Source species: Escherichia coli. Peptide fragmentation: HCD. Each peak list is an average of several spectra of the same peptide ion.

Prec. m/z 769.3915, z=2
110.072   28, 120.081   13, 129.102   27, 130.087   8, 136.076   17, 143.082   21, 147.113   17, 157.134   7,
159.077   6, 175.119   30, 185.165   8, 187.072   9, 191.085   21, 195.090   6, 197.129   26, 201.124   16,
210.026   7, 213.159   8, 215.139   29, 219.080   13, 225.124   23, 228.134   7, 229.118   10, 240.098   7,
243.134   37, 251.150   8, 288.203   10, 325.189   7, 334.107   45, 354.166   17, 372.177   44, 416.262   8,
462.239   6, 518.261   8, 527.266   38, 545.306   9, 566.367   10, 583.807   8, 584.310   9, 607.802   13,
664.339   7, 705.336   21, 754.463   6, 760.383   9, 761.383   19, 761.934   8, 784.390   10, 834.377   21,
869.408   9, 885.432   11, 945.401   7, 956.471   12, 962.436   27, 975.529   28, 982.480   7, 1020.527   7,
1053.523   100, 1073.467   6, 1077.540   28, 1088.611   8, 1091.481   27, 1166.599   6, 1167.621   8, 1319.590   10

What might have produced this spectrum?
ELELPATGQHTWR (firm)

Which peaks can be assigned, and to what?
110.07: imm H
175.12: y1
215.14: a2
225.12: b2-H2O
243.13: b2
354.17: b3-H2O
372.18: b3
518.26: y9-H2O^2
527.27: y9^2
583.81: y10^2
584.31: y10^2+i
760.38: prec-H2O^2
784.39: y6
885.43: y7
956.47: y8
1053.52: y9
1166.60: y10
1167.62: y10+i

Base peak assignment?
The peak at m/z 1053.523 comes from y9, that is, the last 9 residues (PATGQHTWR), charge 1+.

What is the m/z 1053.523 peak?
Ion y9 is the peak at m/z 1053.523: the last 9 residues (PATGQHTWR), charge 1+.

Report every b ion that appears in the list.
b2 and b3.